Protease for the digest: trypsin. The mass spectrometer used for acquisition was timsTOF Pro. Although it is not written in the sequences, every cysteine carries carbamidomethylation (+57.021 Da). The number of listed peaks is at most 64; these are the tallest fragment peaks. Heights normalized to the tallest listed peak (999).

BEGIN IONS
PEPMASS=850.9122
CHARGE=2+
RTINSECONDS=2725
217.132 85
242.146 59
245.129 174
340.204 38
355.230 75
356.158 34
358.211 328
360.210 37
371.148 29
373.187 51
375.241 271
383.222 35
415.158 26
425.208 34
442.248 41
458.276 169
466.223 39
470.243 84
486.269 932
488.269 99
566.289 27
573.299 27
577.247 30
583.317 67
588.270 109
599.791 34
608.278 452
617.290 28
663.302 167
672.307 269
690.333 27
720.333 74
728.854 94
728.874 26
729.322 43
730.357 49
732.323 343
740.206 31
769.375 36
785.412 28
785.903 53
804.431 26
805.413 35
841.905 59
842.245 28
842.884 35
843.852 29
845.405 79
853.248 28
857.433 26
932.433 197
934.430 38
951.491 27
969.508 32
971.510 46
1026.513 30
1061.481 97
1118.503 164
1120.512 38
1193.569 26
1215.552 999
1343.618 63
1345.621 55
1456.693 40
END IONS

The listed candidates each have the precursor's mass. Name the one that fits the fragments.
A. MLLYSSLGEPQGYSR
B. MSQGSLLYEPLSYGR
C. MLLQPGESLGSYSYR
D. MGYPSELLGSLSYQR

Answer C: MLLQPGESLGSYSYR. Number of matched b and y ions: 8 for A, 1 for B, 19 for C and 2 for D.

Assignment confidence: 0.99
What each peak is:
* 425.21 = y3
* 588.27 = y4
* 732.32 = y6
* 845.41 = y7
* 932.43 = y8
* 1061.48 = y9
* 1118.50 = y10
* 1215.55 = y11
* 608.28 = y11^2+
* 1343.62 = y12
* 672.31 = y12^2+
* 1456.69 = y13
* 728.85 = y13^2+
* 245.13 = b2
* 358.21 = b3
* 486.27 = b4
* 583.32 = b5
* 769.38 = b7
* 969.51 = b9
* 1026.51 = b10
* 663.30 = y12-18^2+
* 720.33 = y13-17^2+
* 340.20 = b3-18
* 566.29 = b5-17
* 951.49 = b9-18
* 1345.62 = b13-18
* 217.13 = a2
* 458.28 = a4
* 841.91 = p-18^2+
* 242.15 = int(LQ)
* 355.23 = int(LLQ)